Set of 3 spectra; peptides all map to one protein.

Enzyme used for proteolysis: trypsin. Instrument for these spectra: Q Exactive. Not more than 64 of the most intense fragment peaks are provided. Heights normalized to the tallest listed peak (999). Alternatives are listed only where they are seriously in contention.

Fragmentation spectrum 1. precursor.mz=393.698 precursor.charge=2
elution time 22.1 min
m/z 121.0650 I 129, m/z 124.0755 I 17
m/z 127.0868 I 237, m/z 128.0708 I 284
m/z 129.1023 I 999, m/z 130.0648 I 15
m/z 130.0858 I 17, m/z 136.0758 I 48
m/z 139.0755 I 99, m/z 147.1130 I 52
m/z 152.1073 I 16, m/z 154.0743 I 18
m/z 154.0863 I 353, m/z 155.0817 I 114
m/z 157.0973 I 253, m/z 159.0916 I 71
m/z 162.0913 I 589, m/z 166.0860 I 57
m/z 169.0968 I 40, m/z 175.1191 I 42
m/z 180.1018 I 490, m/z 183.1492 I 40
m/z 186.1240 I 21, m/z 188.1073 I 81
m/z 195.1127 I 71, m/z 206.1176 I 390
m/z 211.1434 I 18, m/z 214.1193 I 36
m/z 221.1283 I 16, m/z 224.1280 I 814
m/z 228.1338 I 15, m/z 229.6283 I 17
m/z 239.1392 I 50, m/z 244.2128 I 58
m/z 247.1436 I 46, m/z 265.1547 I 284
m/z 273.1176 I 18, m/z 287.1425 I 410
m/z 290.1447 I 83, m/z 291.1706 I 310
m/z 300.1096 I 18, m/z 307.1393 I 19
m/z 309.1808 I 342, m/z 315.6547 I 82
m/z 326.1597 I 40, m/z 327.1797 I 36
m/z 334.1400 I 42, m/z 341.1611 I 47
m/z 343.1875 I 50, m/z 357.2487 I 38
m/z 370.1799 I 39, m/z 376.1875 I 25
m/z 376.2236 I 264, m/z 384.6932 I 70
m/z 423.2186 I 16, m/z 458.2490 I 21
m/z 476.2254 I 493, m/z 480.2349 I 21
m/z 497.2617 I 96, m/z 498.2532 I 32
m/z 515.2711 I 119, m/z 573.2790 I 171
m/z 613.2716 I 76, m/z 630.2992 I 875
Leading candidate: GVGPWRD
Posterior probability: 95%
Runners-up: none close
Ion assignments:
290.1447 y2
476.2254 y3
573.2790 y4
287.1425 y4(2+)
630.2992 y5
315.6547 y5(2+)
157.0973 b2
214.1193 b3
327.1797 b6(2+)
273.1176 y2-NH3
613.2716 y5-NH3
307.1393 y5-NH3(2+)
129.1023 a2
186.1240 a3
384.6932 precursor-H2O(2+)
341.1611 int GPW
497.2617 int GPWR
159.0916 imm. W

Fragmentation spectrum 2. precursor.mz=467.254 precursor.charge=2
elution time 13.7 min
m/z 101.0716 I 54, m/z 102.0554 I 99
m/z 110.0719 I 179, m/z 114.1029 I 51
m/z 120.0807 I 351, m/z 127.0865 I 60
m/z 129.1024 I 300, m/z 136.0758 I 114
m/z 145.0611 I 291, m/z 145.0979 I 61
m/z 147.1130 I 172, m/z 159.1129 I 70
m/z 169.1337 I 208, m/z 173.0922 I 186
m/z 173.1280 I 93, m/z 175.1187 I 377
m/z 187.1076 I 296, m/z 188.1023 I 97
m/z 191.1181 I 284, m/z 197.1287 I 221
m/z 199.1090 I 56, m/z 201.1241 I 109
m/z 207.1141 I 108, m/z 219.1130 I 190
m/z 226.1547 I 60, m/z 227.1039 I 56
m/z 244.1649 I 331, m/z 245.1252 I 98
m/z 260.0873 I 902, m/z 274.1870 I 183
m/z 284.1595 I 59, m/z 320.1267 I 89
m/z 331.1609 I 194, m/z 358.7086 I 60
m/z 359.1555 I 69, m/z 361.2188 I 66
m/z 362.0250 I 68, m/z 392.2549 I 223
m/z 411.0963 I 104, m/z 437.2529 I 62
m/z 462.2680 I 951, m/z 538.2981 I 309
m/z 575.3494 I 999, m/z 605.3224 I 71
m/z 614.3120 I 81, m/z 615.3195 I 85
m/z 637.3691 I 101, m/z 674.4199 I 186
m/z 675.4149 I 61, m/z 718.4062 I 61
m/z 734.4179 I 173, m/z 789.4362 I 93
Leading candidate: SGDVITVSR
Posterior probability: 99%
Runners-up: none close
Ion assignments:
175.1187 y1
361.2188 y3
462.2680 y4
575.3494 y5
674.4199 y6
145.0611 b2
260.0873 b3
359.1555 b4
245.1252 y2-NH3
331.1609 a4
159.1129 int VS-CO
173.1280 int TV-CO
187.1076 int VS
201.1241 int TV

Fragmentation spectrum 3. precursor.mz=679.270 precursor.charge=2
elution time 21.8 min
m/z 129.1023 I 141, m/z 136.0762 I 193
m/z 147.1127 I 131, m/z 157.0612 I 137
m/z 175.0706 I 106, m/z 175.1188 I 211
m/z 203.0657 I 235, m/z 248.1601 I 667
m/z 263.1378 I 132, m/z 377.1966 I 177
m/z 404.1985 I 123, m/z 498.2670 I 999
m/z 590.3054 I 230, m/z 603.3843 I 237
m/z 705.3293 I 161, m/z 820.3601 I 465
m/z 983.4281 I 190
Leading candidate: SDGDYDDNVMAR
Posterior probability: 99%
Runners-up: none close
Ion assignments:
175.1188 y1
377.1966 y3
590.3054 y5
705.3293 y6
820.3601 y7
983.4281 y8
203.0657 b2
175.0706 a2
136.0762 imm. Y

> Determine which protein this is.
FAD-linked oxidoreductase fmqD (fmqD, Q4WLW6, Aspergillus fumigatus).

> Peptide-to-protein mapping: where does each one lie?
SDGDYDDNVMAR (52-63), SGDVITVSR (205-213), GVGPWRD (403-409).

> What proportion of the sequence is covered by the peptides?
A total of 28 of 497 residues (6%).